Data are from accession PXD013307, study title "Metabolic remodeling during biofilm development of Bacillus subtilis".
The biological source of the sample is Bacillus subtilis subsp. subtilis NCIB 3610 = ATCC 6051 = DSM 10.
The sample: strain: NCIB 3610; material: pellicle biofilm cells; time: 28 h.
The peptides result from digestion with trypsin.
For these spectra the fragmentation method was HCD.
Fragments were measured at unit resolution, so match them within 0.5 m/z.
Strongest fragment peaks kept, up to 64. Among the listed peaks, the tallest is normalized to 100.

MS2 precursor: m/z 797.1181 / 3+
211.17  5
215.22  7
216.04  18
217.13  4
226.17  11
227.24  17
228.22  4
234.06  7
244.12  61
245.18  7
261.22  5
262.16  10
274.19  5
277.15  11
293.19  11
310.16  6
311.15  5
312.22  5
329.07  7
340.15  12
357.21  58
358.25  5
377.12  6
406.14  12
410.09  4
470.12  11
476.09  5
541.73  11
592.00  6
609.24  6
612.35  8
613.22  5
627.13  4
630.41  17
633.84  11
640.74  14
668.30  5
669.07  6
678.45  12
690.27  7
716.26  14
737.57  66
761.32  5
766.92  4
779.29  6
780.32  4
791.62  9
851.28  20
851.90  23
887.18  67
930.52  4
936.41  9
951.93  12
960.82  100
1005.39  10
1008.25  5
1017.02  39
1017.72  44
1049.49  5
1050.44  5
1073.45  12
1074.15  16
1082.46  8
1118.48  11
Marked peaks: 669.07 y11²⁺, 737.57 y12²⁺ +H, 851.90 y14²⁺ +ID, 887.18 y15²⁺ +A, 960.82 y16²⁺ +F, 1017.02 y17²⁺ +L, 678.45 y17³⁺, 716.26 y18³⁺ +I, 244.12 b2 +NE, 357.21 b3 +I, 470.12 b4 +L, 226.17 b2-H2O, 340.15 b3-NH3, 216.04 a2, 640.74 b11²⁺ or y16³⁺, 358.25 b3 isotope
Candidates, best first:
- NEILFAIDHLNEIVRPNLLR, very likely, 90%
Explained intensity: 55% | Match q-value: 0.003 | Protein's organism: Bacillus subtilis | Order not shown by the fragments: N1-E2, I7-D8, L10-R20